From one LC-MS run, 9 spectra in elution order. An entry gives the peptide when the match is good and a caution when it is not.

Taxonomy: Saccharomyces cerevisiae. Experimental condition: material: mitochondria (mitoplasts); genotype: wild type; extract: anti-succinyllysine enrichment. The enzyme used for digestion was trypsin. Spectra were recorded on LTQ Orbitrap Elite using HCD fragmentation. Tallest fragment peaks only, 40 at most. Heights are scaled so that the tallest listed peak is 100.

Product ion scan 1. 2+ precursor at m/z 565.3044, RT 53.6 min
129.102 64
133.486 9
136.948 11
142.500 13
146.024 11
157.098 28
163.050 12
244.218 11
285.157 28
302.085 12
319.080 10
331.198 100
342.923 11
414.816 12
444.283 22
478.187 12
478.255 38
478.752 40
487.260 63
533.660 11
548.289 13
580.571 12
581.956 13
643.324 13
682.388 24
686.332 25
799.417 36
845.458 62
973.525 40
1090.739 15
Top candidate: GVQYTHIPSK
Probability: 99%
PTMs: none
Theoretical neutral mass: 1128.5928 Da
Mass error: +1.3 ppm
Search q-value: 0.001
Protein match: 2-oxoglutarate dehydrogenase, mitochondrial (KGD1, P20967)
Location: 213-222
Residues whose order the peaks leave open: G1-V2, T5-H6, P8-K10
Assigned peaks:
331.198 y3
444.283 y4
682.388 y6
845.458 y7
973.525 y8
487.260 y8 2+
157.098 b2
285.157 b3
686.332 b6
799.417 b7
478.255 y8-H2O 2+
478.752 y8-NH3 2+
129.102 a2

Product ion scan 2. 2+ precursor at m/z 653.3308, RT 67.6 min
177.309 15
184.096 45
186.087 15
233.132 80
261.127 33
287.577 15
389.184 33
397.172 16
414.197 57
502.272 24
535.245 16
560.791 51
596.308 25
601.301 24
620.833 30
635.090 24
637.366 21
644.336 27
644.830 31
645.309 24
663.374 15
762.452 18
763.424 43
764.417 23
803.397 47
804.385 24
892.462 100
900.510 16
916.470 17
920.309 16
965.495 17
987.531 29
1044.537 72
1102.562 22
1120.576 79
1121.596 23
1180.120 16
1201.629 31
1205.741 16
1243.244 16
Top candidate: NAK(succ)ETESLVSK
Probability: 40%
Also possible: anything else - 60%
Assigned peaks:
763.424 y7
892.462 y8
1120.576 y9
560.791 y9 2+
596.308 y10 2+
186.087 b2
414.197 b3
1102.562 y9-H2O
397.172 b3-NH3

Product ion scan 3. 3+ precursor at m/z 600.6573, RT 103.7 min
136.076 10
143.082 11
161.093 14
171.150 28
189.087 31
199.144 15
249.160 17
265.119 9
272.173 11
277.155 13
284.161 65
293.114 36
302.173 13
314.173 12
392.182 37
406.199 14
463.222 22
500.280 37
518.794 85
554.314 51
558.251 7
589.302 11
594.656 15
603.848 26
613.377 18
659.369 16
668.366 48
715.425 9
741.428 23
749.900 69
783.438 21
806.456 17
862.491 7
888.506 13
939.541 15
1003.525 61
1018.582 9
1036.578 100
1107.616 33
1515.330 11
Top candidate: STIYEVAPGVLTKHGK(succ)
Probability: 65%
Also possible: STIYEVAPGVLTK(succ)HGK - 25%
The site of the modification is ambiguous.
Protein match: Citrate synthase, mitochondrial (CIT1, P00890)
Location: 389-404
Assigned peaks (top candidate):
783.438 y6
1036.578 y9
518.794 y9 2+
1107.616 y10
554.314 y10 2+
603.848 y11 2+
668.366 y12 2+
749.900 y13 2+
189.087 b2
302.173 b3
1018.582 y9-H2O
659.369 y12-H2O 2+
284.161 b3-H2O
161.093 a2
594.656 parent-H2O 3+
249.160 internal-IY-CO
265.119 internal-YE-CO
277.155 internal-IY
293.114 internal-YE
392.182 internal-YEV
406.199 internal-IYE
463.222 internal-YEVA
136.076 Imm-Y

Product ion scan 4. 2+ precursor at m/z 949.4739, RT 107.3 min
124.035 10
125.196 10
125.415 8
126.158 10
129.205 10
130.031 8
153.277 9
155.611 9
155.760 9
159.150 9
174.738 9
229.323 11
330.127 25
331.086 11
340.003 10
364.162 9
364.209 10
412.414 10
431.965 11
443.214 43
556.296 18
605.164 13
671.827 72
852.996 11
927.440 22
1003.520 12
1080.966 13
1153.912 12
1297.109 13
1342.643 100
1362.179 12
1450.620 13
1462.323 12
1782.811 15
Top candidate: DDVIIPPSVSNDEAK(succ)AK
Probability: 25%
Also possible: DDVIIPPSVSNDEAKAK(succ) - 15%; anything else - 60%
The site of the modification is ambiguous.
Assigned peaks (top candidate):
1342.643 y12
671.827 y12 2+
330.127 b3
443.214 b4
556.296 b5

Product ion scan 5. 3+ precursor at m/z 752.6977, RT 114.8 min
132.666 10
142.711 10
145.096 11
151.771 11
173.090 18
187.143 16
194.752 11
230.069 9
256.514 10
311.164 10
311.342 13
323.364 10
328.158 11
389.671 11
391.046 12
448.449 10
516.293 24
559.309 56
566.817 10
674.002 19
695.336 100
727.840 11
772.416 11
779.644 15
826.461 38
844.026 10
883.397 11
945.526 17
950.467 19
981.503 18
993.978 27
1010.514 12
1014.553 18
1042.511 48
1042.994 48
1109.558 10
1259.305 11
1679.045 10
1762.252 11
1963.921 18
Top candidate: ATPSFEGIHDIDM(ox)PVNPPFR
Probability: 90%
PTMs: oxidation on M13
Theoretical neutral mass: 2255.0681 Da
Mass error: +1.4 ppm
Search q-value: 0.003
Protein match: Acetyl-CoA hydrolase (ACH1, P32316)
Location: 182-201
Residues whose order the peaks leave open: A1-T2, F5-M13, P14-N16, P17-R20
Assigned peaks:
516.293 y4
826.461 y7
950.467 y16 2+
993.978 y17 2+
1042.511 y18 2+
695.336 y18 3+
173.090 b2
145.096 a2

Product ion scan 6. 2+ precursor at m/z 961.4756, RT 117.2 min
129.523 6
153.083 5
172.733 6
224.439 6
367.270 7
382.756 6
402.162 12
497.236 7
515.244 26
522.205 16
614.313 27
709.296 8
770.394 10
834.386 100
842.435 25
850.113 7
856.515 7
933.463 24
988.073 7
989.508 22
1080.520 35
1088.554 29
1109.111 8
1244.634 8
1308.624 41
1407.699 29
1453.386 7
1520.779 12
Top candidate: SGDAALVK(succ)FVPSKPM(ox)C(cam)V
Probability: 40%
Also possible: anything else - 60%
Assigned peaks:
522.205 y4
834.386 y7
933.463 y8
1080.520 y9
1308.624 y10
1407.699 y11
1520.779 y12
402.162 b5
515.244 b6
614.313 b7
842.435 b8
989.508 b9
1088.554 b10
1244.634 y10-CH4SO
497.236 b6-H2O

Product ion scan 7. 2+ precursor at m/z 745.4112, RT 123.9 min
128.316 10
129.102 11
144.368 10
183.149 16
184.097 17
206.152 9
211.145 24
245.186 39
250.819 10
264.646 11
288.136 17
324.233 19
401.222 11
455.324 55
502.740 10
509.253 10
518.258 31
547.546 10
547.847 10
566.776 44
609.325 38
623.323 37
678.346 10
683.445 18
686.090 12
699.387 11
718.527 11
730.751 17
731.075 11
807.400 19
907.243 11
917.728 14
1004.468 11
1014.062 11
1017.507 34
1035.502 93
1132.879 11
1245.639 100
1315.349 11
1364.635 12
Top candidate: SSKVEFEK(succ)PLLL
Probability: 40%
Also possible: anything else - 60%
Assigned peaks:
245.186 y2
455.324 y4
678.346 b6
1035.502 b8
518.258 b8 2+
566.776 b9 2+
1245.639 b10
623.323 b10 2+
509.253 b8-H2O 2+
183.149 internal-PL-CO
211.145 internal-PL

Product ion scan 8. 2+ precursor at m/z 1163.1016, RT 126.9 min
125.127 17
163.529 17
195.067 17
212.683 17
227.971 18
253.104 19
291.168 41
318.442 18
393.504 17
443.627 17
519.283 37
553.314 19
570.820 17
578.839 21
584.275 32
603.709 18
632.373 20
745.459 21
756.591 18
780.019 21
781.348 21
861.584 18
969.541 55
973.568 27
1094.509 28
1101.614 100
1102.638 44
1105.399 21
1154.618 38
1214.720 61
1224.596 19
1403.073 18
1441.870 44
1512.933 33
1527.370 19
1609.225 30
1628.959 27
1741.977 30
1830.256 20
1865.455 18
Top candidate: ESGNPVNDANLLGAEVLIK(succ)GSK
Probability: 40%
Also possible: anything else - 60%
Assigned peaks:
291.168 y3
519.283 y4
632.373 y5
745.459 y6
973.568 y8
1101.614 y10
1214.720 y11
1441.870 y13
1741.977 y16
969.541 y18 2+
584.275 b6
1224.596 b12
1094.509 b11-NH3
1154.618 parent-NH3 2+

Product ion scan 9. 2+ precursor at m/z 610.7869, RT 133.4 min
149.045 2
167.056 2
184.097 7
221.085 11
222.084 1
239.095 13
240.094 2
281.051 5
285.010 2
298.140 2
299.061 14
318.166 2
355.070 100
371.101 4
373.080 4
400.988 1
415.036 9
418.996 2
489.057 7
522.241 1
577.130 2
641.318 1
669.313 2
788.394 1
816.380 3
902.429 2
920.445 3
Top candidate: FGFM(ox)GLFSK(succ)A
Probability: 40%
Also possible: anything else - 60%
Assigned peaks:
318.166 y2
669.313 b6
816.380 b7